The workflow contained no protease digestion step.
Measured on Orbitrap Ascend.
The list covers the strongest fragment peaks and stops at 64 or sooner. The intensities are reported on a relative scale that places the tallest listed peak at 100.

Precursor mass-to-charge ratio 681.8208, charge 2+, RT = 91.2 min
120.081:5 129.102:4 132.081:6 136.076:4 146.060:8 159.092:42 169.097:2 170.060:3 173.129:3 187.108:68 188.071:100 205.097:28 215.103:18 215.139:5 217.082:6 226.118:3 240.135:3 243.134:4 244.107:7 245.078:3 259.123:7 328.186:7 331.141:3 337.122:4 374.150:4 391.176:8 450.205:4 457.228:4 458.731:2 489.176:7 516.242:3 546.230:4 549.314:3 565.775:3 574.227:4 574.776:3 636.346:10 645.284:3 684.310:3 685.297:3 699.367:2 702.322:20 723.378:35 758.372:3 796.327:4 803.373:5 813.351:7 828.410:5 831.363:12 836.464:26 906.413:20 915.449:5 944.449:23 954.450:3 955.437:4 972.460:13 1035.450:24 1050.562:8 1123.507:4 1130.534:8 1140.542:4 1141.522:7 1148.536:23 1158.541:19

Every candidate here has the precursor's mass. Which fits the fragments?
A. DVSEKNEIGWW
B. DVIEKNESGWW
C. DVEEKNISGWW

It is B, DVIEKNESGWW. b and y ions with a match: 8 for A, 14 for B and 9 for C.

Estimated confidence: 99%
Peak labels: 159.092 is imm. W, 187.108 is a2+, 205.097 is y1+, 215.103 is b2+, 215.139 is int(IE-CO), 217.082 is int(ES), 243.134 is int(IE), 244.107 is int(GW), 328.186 is b3+, 331.141 is int(SGW), 391.176 is y2+, 457.228 is b4+, 574.776 is y9++, 699.367 is b6+, 828.410 is b7+, 906.413 is y7+, 915.449 is b8+, 954.450 is b9-H2O+, 955.437 is b9-NH3+, 972.460 is b9+, 1035.450 is y8+, 1130.534 is y9-H2O+, 1140.542 is b10-H2O+, 1141.522 is b10-NH3+, 1148.536 is y9+, 1158.541 is b10+